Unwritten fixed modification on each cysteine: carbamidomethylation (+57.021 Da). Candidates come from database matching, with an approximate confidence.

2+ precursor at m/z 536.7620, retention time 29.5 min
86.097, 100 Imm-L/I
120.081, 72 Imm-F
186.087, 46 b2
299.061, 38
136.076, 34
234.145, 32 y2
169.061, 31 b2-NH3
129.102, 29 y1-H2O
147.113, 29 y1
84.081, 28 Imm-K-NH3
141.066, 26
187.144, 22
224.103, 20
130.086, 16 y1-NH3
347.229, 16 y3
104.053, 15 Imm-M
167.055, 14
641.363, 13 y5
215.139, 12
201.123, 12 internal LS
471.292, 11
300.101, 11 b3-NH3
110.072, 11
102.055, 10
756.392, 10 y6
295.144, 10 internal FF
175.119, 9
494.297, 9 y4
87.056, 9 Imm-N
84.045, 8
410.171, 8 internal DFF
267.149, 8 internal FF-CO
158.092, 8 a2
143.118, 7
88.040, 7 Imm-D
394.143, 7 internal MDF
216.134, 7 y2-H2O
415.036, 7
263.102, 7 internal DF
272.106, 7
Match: ANMDFFLSK (confidence 99%)
Formula: C49H73N11O14S
Calculated mass: 1071.5059 Da
Precursor mass error: +3.3 ppm
Matched intensity: 70%
Backbone bonds with an ion: 7 of 8
Measured neutral mass: 1071.509 Da

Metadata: Proteolysis was carried out with trypsin. Mass spectrometer Q Exactive, fragmentation HCD.